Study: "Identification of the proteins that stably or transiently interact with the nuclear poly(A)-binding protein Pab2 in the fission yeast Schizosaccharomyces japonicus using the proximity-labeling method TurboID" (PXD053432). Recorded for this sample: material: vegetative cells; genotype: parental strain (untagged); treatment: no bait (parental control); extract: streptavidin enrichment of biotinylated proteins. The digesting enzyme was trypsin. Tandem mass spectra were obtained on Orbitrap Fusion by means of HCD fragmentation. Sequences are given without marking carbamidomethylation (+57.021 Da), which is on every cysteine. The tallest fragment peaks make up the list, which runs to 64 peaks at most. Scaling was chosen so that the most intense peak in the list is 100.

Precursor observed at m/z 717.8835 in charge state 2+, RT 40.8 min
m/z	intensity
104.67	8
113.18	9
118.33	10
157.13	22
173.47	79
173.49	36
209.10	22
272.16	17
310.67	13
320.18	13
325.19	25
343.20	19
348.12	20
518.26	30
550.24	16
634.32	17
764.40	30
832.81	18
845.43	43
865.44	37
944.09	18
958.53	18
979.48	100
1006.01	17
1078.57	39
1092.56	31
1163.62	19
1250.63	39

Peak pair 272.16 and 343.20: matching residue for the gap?
They sit 71.04 apart, and that matches alanine (A) (residue mass 71.04).

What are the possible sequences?
1. AISAINTFVDQQK (very high)

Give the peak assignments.
157.13 a2, 272.16 b3, 325.19 b4-H2O, 343.20 b4, 518.26 y4, 764.40 y6, 865.44 y7, 979.48 y8, 1092.56 y9, 1163.62 y10, 1250.63 y11